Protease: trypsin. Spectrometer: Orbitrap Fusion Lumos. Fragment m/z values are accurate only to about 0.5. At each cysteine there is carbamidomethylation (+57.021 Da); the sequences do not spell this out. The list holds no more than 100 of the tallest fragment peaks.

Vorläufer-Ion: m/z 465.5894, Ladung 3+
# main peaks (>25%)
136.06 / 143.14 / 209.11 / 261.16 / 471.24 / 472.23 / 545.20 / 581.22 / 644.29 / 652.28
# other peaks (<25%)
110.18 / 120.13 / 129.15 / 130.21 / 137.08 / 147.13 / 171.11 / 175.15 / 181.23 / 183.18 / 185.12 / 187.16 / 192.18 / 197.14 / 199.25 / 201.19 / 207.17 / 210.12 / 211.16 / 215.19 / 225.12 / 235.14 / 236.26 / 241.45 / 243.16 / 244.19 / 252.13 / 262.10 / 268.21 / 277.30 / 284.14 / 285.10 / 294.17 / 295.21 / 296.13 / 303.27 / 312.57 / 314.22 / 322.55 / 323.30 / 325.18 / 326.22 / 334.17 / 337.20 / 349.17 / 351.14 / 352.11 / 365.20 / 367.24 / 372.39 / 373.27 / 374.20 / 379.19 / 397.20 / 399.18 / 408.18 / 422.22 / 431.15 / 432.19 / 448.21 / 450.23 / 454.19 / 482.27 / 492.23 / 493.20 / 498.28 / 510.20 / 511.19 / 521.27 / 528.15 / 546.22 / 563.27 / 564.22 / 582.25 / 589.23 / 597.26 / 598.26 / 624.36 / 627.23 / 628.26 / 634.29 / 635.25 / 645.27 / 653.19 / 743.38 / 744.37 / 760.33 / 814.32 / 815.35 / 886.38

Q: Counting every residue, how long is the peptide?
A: It has 13 residues.

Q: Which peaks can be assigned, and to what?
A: y1 (147.13), y2 (294.17), y3 (431.15), y4 (545.20), y5 (644.29), y6 (743.38), y6++ (372.39), y7 (814.32), b2 (209.11), b4 (397.20), b5 (510.20), b6 (581.22), b7 (652.28), y5-NH3 (627.23), b5-H2O (492.23), b6-H2O (563.27), b7-H2O (634.29), immonium F (120.13), y3 13C (432.19), b7 13C (653.19)

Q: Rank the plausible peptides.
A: AHSTIAAVVNHFK
Estimated probability: 99%
Competing matches: nothing close

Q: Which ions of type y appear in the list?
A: y1, y2, y3, y4, y5, y6 and y7.

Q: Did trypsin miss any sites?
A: No site was missed.

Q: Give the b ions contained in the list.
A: b2, b4, b5, b6 and b7.

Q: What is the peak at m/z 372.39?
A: The peak at m/z 372.39 is the ion y6++, which here means the last 6 residues (VVNHFK), charge 2+.